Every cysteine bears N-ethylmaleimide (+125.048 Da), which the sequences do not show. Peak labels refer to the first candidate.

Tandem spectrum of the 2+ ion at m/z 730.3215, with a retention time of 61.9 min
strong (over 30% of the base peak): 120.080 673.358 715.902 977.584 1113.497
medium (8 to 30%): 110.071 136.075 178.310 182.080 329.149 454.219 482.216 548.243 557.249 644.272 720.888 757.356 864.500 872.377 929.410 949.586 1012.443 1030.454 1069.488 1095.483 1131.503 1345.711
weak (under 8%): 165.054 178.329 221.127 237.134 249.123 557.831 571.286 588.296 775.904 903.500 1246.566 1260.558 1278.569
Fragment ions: 182.080 -> y1, 329.149 -> y2, 237.134 -> b2, 644.272 -> b5, 757.356 -> b6, 872.377 -> b7, 929.410 -> b8, 1030.454 -> b9, 1131.503 -> b10, 1278.569 -> b11, 1012.443 -> b9-H2O, 1113.497 -> b10-H2O, 557.249 -> b10-H2O(2+), 1260.558 -> b11-H2O, 110.071 -> Imm-H, 120.080 -> Imm-F, 136.075 -> Imm-Y
Best candidate: VHEDYLDGTTFY (confidence 99%)
PTMs: none
Calculated monoisotopic mass: 1458.6303 Da
Observed mass: 1458.628 Da
Stretches of unproven order: V1-H2, E3-Y5

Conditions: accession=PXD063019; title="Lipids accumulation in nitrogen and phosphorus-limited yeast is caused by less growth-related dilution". The study covers Yarrowia lipolytica and Rhodotorula toruloides. Experimental condition: strain: IFO0880; material: cells; method: label-free data-dependent acquisition, Orbitrap Fusion Lumos. Enzyme used for proteolysis: trypsin. Fragmentation type: HCD.